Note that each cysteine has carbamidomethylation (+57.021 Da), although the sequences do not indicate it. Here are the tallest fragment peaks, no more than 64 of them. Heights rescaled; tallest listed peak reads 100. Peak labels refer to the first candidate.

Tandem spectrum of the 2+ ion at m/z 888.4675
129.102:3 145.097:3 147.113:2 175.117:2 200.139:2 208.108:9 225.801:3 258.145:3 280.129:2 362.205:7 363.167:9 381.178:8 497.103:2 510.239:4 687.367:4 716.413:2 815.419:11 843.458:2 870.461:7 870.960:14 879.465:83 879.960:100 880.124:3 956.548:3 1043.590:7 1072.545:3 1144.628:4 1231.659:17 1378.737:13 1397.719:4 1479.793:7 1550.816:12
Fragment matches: 129.102 (y1-H2O+) | 147.113 (y1+) | 208.108 (b2-H2O+) | 258.145 (y2-NH3+) | 280.129 (b3-NH3+) | 362.205 (y3+) | 381.178 (b4-NH3+) | 687.367 (y6+) | 815.419 (b15++) | 843.458 (y7+) | 879.465 (precursor-H2O++) | 879.960 (precursor-NH3++) | 956.548 (y8+) | 1043.590 (y9+) | 1072.545 (b10-NH3+) | 1144.628 (y10+) | 1231.659 (y11+) | 1378.737 (y12+) | 1397.719 (b13-NH3+) | 1479.793 (y13+) | 1550.816 (y14+)
Best hit: QPATFSTSLRPEVSQK
Certainty: 0.99
Other candidates: n/a
Molecular formula: C77H126N22O26
Monoisotopic mass: 1774.9214 Da
Precursor error: -0.5 ppm
Share of listed intensity explained: 85%
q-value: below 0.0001
Source protein: NADH dehydrogenase [ubiquinone] iron-sulfur protein 1, mitochondrial (LOC101263481, A0A3Q7JJ90)

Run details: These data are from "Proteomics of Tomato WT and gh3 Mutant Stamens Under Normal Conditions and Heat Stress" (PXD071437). The sample was sourced from Solanum lycopersicum. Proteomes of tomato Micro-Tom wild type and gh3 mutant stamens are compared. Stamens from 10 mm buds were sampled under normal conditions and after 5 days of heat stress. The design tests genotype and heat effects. Sample details: strain: Micro-Tom; material: stamens from 10 mm floral buds. Digested with trypsin. Measurements were performed with Q Exactive as the instrument.